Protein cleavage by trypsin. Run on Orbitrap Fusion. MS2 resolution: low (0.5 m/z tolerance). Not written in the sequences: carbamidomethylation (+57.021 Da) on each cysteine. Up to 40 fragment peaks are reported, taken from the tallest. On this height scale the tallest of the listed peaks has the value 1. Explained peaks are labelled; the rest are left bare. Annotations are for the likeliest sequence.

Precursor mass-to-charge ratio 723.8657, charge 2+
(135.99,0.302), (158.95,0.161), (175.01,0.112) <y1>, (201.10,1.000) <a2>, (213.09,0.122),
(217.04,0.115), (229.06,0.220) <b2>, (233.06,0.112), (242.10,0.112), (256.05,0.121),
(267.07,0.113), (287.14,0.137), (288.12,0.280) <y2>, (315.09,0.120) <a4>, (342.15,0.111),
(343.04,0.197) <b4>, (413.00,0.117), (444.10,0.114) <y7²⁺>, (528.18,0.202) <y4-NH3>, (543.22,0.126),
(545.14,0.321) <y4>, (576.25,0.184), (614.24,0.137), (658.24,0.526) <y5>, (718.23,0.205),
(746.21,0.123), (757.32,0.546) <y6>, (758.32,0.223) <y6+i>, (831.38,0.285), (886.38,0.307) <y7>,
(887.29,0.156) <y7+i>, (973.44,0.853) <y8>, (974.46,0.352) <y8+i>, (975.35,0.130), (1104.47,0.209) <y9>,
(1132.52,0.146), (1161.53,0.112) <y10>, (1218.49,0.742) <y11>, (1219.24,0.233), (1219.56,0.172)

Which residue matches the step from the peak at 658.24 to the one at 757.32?
Taking the difference yields 99.08, in agreement with valine (V), residue mass 99.07.

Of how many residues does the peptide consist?
Peptide length = 13 residues.

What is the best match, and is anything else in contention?
DIGGMSEVIQELR - 0.99

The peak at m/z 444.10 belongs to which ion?
m/z 444.10 is assigned as y7²⁺, that is, the last 7 residues (EVIQELR), charge 2+.

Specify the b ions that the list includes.
b2 and b4.

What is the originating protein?
Vesicle-fusing ATPase (Tery_2337, Q112L7), residues 106 to 118.